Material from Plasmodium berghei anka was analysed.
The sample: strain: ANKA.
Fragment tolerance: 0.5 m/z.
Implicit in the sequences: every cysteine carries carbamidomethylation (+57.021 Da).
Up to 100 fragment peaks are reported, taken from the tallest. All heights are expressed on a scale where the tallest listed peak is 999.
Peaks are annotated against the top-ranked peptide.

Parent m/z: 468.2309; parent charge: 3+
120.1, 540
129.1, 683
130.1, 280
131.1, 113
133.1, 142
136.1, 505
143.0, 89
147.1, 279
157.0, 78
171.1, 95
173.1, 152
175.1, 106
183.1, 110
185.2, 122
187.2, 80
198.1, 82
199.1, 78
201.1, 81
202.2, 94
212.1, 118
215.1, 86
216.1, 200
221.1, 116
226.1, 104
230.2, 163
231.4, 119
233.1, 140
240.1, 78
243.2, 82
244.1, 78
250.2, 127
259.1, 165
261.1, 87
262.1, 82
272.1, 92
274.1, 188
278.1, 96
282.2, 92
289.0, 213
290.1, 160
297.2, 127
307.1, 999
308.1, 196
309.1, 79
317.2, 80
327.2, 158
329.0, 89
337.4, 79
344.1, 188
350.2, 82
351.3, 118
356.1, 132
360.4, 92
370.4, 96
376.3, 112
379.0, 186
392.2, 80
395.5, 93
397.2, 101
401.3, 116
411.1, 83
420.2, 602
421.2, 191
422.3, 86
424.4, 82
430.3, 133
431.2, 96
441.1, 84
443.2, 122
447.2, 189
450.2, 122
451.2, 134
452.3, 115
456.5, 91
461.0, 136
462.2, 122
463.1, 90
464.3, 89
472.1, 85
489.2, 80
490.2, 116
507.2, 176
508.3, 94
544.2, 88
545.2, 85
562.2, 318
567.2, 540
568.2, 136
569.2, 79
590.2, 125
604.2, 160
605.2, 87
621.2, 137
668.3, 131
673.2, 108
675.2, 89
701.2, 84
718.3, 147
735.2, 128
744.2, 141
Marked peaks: y1 +K = 147.1, y2 +C = 307.1, y3 +I = 420.2, y4 +F = 567.2, y5 +T = 668.3, b2 +KT = 230.2, b3 +N = 344.1, b4 +Y = 507.2, b5 +N = 621.2, b6 +N = 735.2, y1-H2O = 129.1, y2-H2O = 289.0, b2-H2O = 212.1, b4-H2O = 489.2, b4-NH3 = 490.2, a2 = 202.2, immonium F = 120.1, immonium Y = 136.1, y3 isotope = 421.2, y4 isotope = 568.2
Peptide: KTNYNNTFICK, 99%
Modified residues: only the fixed ones | Chemical formula: C61H95N17O19S | Theoretical neutral mass: 1401.6711 Da | Share of listed intensity explained: 40% | Bonds covered: 9 of 10 | Observed mass: 1401.671 Da